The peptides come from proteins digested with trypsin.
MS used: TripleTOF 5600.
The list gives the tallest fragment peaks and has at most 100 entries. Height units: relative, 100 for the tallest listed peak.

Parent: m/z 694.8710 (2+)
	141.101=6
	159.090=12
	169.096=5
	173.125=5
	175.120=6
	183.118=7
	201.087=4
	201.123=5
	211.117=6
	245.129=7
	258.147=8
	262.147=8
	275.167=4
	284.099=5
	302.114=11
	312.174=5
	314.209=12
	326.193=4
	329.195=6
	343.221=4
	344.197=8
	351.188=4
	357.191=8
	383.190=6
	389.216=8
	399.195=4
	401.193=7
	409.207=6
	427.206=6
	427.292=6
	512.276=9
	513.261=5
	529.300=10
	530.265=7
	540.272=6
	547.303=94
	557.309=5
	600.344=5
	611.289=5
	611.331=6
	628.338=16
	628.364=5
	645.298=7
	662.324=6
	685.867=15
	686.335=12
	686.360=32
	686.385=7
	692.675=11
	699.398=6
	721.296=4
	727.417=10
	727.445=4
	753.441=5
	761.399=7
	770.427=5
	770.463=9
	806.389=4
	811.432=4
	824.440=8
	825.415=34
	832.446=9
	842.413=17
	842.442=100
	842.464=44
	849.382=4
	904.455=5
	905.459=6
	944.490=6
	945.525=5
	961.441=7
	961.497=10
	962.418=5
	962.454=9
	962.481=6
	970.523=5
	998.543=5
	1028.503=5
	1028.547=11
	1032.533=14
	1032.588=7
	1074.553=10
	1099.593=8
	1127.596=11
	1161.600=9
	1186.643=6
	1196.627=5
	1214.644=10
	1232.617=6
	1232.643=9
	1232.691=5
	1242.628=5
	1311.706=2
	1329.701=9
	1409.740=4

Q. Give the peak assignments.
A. {"y1+": 175.120, "y2+": 262.147, "y4+": 547.303, "y5+": 662.324, "y6+": 761.399, "y7+": 832.446, "y8+": 945.525, "y9+": 1032.533, "y10+": 1161.600, "y11+": 1232.617, "b3+": 357.191, "b5+": 557.309, "b6+": 628.338, "b7+": 727.417, "b8+": 842.442, "b9+": 1028.503, "b10+": 1127.596, "b11+": 1214.644, "y2-NH3+": 245.129, "y3-NH3+": 344.197, "y4-H2O+": 529.300, "y4-NH3+": 530.265, "y5-NH3+": 645.298, "b2-NH3+": 211.117, "b5-NH3+": 540.272, "b6-NH3+": 611.331, "b8-H2O+": 824.440, "b8-NH3+": 825.415, "b11-H2O+": 1196.627, "a3+": 329.195, "a10+": 1099.593, "prec-H2O++": 685.867, "prec-NH3++": 686.360, "int AE": 201.087, "int SL": 201.123, "int DW": 302.114, "Imm-W": 159.090}

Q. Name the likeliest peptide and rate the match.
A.
1) RAESLAVDWVSR | 0.99

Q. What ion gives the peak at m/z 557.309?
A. That peak, m/z 557.309, is b5+: the first 5 residues (RAESL), charge 1+.

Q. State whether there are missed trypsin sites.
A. Cleavage was missed after R1, for a total of 1.

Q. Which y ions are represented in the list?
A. y1, y2, y4, y5, y6, y7, y8, y9, y10 and y11.